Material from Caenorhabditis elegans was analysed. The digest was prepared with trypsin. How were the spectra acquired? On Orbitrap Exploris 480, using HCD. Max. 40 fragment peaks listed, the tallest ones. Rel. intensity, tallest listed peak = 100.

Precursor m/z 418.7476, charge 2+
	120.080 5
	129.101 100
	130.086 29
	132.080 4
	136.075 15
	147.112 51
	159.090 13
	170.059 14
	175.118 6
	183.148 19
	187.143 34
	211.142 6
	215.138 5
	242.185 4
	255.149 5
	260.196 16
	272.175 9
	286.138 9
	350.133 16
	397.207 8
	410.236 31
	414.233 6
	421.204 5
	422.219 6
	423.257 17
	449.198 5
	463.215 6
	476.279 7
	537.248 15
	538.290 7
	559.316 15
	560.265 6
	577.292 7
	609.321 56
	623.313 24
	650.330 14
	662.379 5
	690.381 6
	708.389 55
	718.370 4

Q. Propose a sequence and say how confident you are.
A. KVADYLK
Estimated confidence: high, 99%

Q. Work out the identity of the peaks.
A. 129.101 [y_1-18], 609.321 [y_5], 708.389 [y_6], 147.112 [y_1], 410.236 [p-17^2+], 130.086 [y_1-17], 423.257 [y_3], 260.196 [y_2], 350.133 [internal-ADY], 136.075 [imm Y], 286.138 [internal-VAD], 397.207 [b_4-17], 577.292 [b_5], 560.265 [b_5-17], 414.233 [b_4], 211.142 [b_2-17], 690.381 [b_6], 463.215 [internal-ADYL], 449.198 [internal-VADY], 662.379 [a_6], 242.185 [y_2-18]

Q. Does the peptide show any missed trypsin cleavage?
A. 1 (after K1).

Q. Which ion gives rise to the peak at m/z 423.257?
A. m/z 423.257 is assigned as y_3, that is, the last 3 residues (YLK), charge 1+.

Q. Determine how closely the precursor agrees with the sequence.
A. Calculated m/z: 418.7475; error: +0.3 ppm.

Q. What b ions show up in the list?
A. b4, b5 and b6.